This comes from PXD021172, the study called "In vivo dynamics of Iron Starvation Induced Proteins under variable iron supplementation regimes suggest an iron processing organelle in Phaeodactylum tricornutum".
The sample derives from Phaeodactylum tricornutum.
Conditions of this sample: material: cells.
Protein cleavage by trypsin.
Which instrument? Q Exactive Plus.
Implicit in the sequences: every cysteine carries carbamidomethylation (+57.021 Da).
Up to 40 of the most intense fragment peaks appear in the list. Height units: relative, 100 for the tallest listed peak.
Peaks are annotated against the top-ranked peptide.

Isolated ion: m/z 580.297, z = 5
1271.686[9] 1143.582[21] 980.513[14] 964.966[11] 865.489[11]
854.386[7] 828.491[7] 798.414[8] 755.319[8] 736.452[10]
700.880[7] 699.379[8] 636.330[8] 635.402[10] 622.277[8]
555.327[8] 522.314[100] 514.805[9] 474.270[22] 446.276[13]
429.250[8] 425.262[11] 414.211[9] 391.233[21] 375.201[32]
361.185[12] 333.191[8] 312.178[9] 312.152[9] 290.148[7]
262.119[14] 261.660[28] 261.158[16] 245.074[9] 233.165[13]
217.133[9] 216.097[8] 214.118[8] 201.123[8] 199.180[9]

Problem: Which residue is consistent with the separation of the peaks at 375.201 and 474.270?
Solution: The step is 99.069; valine (V) has residue mass 99.068 and matches it.

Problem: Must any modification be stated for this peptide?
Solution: Negative.

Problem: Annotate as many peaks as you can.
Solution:
m/z 214.118: internal NV
m/z 233.165: a2
m/z 245.074: internal DE
m/z 261.158: b2
m/z 261.660: y4^2
m/z 262.119: internal FN
m/z 312.152: internal PVD
m/z 312.178: y2
m/z 361.185: internal FNV
m/z 375.201: b3
m/z 391.233: internal VKY
m/z 425.262: y3
m/z 446.276: a4
m/z 474.270: b4
m/z 522.314: y4
m/z 635.402: y5
m/z 636.330: y10^2
m/z 736.452: y6
m/z 865.489: y7
m/z 964.966: y16^2
m/z 980.513: y8
m/z 1143.582: y9
m/z 1271.686: y10

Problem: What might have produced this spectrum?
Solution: IFNVIGEPVDEQGEVKYDETLPIHR
Confidence in the match: near certain
Close rivals: -

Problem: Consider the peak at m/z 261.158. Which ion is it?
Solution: The ion at m/z 261.158 is b2, corresponding to the first 2 residues (IF), charge 1+.

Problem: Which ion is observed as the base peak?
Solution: m/z 522.314, ion y4, the last 4 residues (PIHR), charge 1+.

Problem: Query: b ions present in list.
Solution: b2, b3 and b4.

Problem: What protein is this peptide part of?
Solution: ATP synthase subunit beta, chloroplastic (atpB, A0T0D2), residues 94 to 118.